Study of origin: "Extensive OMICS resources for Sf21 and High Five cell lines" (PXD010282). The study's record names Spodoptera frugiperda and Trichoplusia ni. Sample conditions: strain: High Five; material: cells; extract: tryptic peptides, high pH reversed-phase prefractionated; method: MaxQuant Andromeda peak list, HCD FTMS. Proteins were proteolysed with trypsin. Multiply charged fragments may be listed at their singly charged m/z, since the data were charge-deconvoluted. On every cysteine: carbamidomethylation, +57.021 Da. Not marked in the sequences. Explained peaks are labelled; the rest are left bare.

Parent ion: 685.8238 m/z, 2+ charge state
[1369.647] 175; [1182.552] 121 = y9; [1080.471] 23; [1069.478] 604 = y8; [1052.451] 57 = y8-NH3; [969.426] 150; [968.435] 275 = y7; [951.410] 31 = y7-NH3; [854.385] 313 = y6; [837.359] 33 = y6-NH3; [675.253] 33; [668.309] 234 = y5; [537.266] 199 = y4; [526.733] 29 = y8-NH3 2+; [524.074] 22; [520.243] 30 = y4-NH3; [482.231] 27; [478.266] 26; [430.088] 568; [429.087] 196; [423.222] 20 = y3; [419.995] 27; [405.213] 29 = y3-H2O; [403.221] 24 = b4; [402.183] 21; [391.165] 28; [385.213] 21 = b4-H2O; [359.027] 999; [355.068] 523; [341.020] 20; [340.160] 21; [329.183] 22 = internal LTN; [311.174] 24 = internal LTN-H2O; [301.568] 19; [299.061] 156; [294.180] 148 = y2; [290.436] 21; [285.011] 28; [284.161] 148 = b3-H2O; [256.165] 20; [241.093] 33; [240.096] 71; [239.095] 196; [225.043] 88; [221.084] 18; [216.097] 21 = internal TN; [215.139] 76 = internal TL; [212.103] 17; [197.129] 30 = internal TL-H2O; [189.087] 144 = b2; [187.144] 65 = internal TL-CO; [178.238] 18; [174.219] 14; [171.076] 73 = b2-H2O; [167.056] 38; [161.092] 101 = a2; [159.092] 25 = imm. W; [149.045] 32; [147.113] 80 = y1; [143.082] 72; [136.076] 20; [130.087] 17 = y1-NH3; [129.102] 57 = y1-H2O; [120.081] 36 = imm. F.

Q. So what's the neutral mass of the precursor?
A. (m/z − 1.00728) × 2 = 1369.633 Da.

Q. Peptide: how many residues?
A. 11 residues in total.

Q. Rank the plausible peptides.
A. STLTNWMNEFK 99%

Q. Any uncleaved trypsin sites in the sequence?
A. No site was missed.